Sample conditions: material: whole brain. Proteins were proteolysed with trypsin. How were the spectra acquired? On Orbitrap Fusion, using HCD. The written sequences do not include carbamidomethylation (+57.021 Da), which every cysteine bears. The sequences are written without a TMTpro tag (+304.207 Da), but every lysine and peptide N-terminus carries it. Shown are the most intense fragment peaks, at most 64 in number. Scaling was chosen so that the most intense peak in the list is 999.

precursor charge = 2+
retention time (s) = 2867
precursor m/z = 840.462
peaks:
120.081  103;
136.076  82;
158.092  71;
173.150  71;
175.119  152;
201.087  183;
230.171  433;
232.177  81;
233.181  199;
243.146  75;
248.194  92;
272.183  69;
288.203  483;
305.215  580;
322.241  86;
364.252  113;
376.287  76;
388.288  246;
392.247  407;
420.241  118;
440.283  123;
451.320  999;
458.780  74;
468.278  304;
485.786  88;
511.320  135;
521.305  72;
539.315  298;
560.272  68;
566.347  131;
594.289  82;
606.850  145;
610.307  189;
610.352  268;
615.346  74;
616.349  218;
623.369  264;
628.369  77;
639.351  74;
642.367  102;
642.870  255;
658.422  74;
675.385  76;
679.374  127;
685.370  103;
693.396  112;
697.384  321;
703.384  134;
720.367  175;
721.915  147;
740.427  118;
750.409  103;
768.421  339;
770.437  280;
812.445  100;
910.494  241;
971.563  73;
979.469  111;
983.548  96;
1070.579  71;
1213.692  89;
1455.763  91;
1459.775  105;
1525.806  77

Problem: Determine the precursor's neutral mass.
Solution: Taking the proton mass 1.00728 off the m/z and then multiplying by 2 gives 1678.909 Da.

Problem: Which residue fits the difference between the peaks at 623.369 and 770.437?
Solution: The gap is 147.068, which matches phenylalanine (F), residue mass 147.068.

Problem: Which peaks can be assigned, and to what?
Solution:
| m/z | ion |
|---|---|
| 451.320 | y(1)+ +K |
| 566.347 | y(2)+ +D |
| 623.369 | y(3)+ +G |
| 770.437 | y(4)+ +F |
| 983.548 | y(7)+ +AAA |
| 1070.579 | y(8)+ +S |
| 392.247 | b(1)+ +S |
| 539.315 | b(2)+ +F |
| 610.352 | b(3)+ +A |
| 697.384 | b(4)+ +S |
| 768.421 | b(5)+ +A |
| 910.494 | b(7)+ +AA |
| 521.305 | b(2)-H2O+ |
| 679.374 | b(4)-H2O+ |
| 750.409 | b(5)-H2O+ |
| 364.252 | a(1)+ |
| 511.320 | a(2)+ |
| 740.427 | a(5)+ |
| 120.081 | imm(F) |
| 305.215 | whole tag |

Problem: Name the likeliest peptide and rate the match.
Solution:
- SFASAAAFGDK (confidence 0.90)

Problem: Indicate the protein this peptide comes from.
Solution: Kelch repeat and BTB (POZ) domain containing 2 (Predicted), isoform CRA_a (Kbtbd2, A6K117), residues 460 to 470.

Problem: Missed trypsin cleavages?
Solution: No site was missed.

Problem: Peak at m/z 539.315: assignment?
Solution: Ion: b(2)+. m/z: 539.315. Corresponds to the first 2 residues (SF), charge 1+.

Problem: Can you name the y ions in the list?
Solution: y1, y2, y3, y4, y7 and y8.